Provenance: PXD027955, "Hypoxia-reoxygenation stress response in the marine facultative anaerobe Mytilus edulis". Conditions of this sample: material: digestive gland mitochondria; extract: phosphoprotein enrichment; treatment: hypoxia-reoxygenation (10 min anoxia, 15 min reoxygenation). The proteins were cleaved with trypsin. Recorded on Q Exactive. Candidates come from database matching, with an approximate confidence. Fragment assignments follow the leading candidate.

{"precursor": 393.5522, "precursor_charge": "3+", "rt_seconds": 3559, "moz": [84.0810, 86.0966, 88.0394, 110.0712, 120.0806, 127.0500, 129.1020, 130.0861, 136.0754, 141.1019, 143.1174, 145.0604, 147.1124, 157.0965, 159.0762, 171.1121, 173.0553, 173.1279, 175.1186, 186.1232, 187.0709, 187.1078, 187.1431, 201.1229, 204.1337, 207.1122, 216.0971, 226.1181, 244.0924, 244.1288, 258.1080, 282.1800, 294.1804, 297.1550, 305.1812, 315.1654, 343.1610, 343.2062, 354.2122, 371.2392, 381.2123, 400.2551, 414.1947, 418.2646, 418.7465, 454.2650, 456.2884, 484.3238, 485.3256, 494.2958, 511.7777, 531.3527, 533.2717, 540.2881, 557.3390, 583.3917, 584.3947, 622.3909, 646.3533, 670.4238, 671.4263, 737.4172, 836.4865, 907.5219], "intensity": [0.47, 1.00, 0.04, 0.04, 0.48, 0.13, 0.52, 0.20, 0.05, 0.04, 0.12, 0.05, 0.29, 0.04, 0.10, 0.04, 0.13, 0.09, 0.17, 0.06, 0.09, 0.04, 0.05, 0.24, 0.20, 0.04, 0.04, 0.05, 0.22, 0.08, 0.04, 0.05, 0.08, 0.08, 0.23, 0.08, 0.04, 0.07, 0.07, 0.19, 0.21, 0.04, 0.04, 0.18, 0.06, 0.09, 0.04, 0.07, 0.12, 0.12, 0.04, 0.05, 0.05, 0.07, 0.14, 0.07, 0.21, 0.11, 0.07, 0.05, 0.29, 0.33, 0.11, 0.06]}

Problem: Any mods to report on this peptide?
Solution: No reportable modification.

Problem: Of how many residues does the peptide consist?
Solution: The peptide has 11 residues.

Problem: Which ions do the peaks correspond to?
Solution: [(147.11, "y1"), (294.18, "y2"), (381.21, "y3"), (494.30, "y4"), (622.39, "y5"), (737.42, "y6"), (836.49, "y7"), (418.75, "y7(2+)"), (907.52, "y8"), (454.27, "y8(2+)"), (511.78, "y9(2+)"), (540.29, "y10(2+)"), (157.10, "b2"), (343.16, "b4"), (130.09, "y1-NH3"), (129.10, "a2"), (244.13, "a3"), (315.17, "a4"), (143.12, "int(AV-CO)"), (145.06, "int(GD-CO)"), (159.08, "int(DA-CO)"), (171.11, "int(AV)"), (173.06, "int(GD)"), (173.13, "int(IS-CO)"), (187.07, "int(DA)"), (201.12, "int(IS)"), (244.09, "int(GDA)"), (84.08, "Imm-K-NH3"), (86.10, "Imm-L/I"), (88.04, "Imm-D"), (120.08, "Imm-F")]

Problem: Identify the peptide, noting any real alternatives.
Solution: VGDAVDKISFK
P(correct): 99%
Also possible: none close

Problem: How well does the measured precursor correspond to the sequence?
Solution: The calculated m/z is 393.5520, so the error is +0.4 ppm.

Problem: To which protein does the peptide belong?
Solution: Sorting nexin-2 (MEDL_19186, A0A8S3R6G4), residues 261 to 271 (other genes whose proteins hold it: 1).